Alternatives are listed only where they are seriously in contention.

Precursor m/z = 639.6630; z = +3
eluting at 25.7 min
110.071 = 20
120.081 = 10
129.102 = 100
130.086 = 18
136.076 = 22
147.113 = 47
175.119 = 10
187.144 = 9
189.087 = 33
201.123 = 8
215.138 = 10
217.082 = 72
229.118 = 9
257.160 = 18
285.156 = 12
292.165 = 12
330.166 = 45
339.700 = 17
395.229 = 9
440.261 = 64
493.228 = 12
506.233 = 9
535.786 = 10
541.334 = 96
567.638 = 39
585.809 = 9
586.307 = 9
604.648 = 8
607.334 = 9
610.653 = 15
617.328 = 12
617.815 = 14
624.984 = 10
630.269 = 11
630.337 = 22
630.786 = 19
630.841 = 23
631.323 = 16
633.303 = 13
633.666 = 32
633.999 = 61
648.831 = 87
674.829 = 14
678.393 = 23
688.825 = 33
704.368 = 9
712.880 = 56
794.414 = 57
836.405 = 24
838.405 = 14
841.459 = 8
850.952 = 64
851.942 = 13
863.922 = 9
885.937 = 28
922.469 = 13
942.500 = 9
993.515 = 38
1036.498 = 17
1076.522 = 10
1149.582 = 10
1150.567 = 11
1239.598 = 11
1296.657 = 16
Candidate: SELYKPEQTYHPPTVK
Conf.: 0.99
Elemental formula: C88H133N21O27; Intensity explained: 70%; Cleavages seen: 12 of 15; Precursor neutral mass: 1915.967 Da; Residues the ladder does not order: P6-E7, P12-T14
Matched peaks: 147.113 = y1+; 541.334 = y5+; 678.393 = y6+; 339.700 = y6++; 841.459 = y7+; 942.500 = y8+; 535.786 = y9++; 1296.657 = y11+; 648.831 = y11++; 712.880 = y12++; 794.414 = y13++; 850.952 = y14++; 567.638 = y14+++; 610.653 = y15+++; 217.082 = b2+; 330.166 = b3+; 493.228 = b4+; 1076.522 = b9+; 1239.598 = b10+; 688.825 = b11++; 836.405 = b14++; 885.937 = b15++; 129.102 = y1-H2O+; 130.086 = y1-NH3+; 704.368 = y12-NH3++; 189.087 = a2+; 633.666 = p-H2O+++; 201.123 = TV internal; 292.165 = YK internal; 395.229 = PPTV internal; 110.071 = immonium H; 136.076 = immonium Y; 633.999 = p-H2O+++ M+1

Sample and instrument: Sample conditions: run type: standard. The technique used to fragment the peptides was HCD. No biological sample was used; the peptides were synthesised.